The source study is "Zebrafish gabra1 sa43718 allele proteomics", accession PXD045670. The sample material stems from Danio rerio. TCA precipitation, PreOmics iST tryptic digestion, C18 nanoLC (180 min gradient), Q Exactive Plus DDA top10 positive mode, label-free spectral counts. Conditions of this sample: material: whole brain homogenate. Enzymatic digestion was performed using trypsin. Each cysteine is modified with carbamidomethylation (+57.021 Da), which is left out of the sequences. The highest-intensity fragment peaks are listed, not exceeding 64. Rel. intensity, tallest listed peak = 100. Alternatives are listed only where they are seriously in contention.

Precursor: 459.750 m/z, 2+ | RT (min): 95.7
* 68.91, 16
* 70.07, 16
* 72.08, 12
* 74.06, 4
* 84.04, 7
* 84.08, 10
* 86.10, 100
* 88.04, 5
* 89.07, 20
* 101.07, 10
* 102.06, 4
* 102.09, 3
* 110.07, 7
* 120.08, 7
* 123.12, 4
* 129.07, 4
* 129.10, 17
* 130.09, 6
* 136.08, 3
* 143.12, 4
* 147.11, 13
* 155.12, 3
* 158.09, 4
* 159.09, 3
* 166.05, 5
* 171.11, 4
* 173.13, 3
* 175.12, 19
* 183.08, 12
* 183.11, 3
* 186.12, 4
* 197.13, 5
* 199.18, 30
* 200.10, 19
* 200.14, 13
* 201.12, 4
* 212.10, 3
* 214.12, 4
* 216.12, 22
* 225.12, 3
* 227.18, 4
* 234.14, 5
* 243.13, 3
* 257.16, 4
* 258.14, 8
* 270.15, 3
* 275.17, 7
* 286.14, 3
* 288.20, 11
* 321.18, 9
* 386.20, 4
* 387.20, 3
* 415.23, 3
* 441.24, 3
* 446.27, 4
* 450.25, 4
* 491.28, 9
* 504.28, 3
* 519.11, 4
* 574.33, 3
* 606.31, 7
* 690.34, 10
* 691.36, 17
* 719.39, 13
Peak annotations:
- y_1, 147.11
- y_2, 234.14
- y_3, 321.18
- y_5, 491.28
- y_6, 606.31
- y_7, 719.39
- b_2, 200.10
- y_1-18, 129.10
- y_1-17, 130.09
- y_8-18^2+, 415.23
- b_2-17, 183.08
- internal-GLS, 258.14
- internal-LDG, 286.14
- imm(Q-17), 84.04
- imm(K-17), 84.08
- imm(L/I), 86.10
- imm(D), 88.04
- imm(Q), 101.07
First choice: AQLDGLSSK (0.99)
Formula: C38H67N11O15
Explained intensity: 44%
Bonds covered: 6 of 8
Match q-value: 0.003
Organism: Danio rerio
Precursor neutral mass: 917.485 Da